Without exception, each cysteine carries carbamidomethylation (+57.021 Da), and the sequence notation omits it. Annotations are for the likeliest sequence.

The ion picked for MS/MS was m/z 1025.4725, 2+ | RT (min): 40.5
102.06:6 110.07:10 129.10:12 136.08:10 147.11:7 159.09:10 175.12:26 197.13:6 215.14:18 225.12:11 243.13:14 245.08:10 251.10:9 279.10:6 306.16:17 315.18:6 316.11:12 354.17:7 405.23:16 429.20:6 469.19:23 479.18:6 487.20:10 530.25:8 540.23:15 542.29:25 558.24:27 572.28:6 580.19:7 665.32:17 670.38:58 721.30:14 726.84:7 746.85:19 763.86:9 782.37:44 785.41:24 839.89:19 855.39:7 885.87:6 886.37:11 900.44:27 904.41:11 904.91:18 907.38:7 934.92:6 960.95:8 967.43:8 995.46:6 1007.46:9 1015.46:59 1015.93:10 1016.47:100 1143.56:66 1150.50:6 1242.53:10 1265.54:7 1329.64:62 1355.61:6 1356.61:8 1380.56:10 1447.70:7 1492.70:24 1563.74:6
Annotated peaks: 175.12 is y1 +R, 306.16 is y2 +M, 405.23 is y3 +V, 542.29 is y4 +H, 670.38 is y5 +K, 785.41 is y6 +D, 900.44 is y7 +D, 1015.46 is y8 +D, 1143.56 is y9 +K, 572.28 is y9++, 1329.64 is y10 +W, 665.32 is y10++, 1492.70 is y11 +Y, 746.85 is y11++, 1563.74 is y12 +A, 782.37 is y12++, 839.89 is y13++ +D, 904.41 is y14++ +E, 960.95 is y15++ +L, 243.13 is b2 +EL, 487.20 is b4 +ED, 558.24 is b5 +A, 721.30 is b6 +Y, 907.38 is b7 +W, 1150.50 is b9 +KD, 1265.54 is b10 +D, 1380.56 is b11 +D, 225.12 is b2-H2O, 354.17 is b3-H2O, 469.19 is b4-H2O, 540.23 is b5-H2O, 102.06 is a1, 215.14 is a2, 530.25 is a5, 1016.47 is p-H2O++, 245.08 is internal ED, 315.18 is internal WK, 316.11 is internal EDA, 429.20 is internal LEDA, 479.18 is internal EDAY, 110.07 is H immonium, 136.08 is Y immonium, 159.09 is W immonium, 904.91 is y14++ iso1
Best match: ELEDAYWKDDDKHVMR
Probability: 99%
Mods: none
Chemical formula: C89H132N24O30S
Calculated monoisotopic mass: 2048.9262 Da
Mass error: +2.1 ppm
Backbone bonds with an ion: 15 of 15
Organism: Homo sapiens
Neutral mass: 2048.930 Da

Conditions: Origin (species): Homo sapiens. Experimental condition: material: kidney tissue; method: LC-MS/MS, Q Exactive HF. The protein sample was treated with trypsin for digestion. The fragments were produced by HCD.